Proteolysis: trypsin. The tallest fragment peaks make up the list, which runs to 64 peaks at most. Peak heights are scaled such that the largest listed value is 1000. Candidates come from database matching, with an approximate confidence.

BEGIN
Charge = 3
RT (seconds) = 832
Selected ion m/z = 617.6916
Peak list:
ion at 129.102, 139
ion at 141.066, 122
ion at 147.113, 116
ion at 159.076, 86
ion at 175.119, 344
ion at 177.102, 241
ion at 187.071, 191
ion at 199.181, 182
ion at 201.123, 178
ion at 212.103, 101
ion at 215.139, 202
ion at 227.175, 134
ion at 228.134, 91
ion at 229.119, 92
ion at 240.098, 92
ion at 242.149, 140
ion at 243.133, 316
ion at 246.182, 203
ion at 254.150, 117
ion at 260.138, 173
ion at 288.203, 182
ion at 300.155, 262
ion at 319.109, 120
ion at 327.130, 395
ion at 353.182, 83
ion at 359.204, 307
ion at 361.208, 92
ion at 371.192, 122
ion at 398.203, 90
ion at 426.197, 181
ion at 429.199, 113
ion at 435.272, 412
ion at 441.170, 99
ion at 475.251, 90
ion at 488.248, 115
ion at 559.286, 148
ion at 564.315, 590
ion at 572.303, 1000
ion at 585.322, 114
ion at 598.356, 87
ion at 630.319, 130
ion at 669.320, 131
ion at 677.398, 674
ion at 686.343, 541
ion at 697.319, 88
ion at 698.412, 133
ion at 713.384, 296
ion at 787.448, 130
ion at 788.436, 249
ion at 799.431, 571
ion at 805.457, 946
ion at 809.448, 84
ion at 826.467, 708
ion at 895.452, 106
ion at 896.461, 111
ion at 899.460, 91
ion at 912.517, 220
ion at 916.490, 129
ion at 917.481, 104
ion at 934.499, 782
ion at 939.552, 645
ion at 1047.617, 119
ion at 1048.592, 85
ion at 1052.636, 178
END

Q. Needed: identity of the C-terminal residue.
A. It is lysine (K).

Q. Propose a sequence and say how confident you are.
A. LQDKLDILILNPNDVK (confidence 0.99)

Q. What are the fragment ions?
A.
- 572.303: y5
- 805.457: y14++
- 826.467: b7
- 939.552: b8
- 799.431: y7
- 686.343: y6
- 327.130: int. PND
- 713.384: b6
- 912.517: y8
- 246.182: y2
- 199.181: int. IL-CO
- 426.197: int. PNDV
- 201.123: int. LD-CO
- 1052.636: b9
- 242.149: b2
- 129.102: y1-H2O
- 227.175: int. IL
- 669.320: y6-NH3
- 147.113: y1
- 212.103: int. NP
- 441.170: int. NPND
- 361.208: y3
- 229.119: int. LD
- 228.134: int. LN
- 475.251: y4
- 598.356: b5
- 809.448: b7-NH3

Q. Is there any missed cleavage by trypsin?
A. 1 skipped, after K4.

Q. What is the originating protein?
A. Peptidylprolyl isomerase (HG562_04935, A0AAE7P819, Helicobacter pylori), residues 187 to 202; number of other genes with the same peptide: 17.

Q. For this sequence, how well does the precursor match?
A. Error in ppm: +0.9 (calculated m/z 617.6910).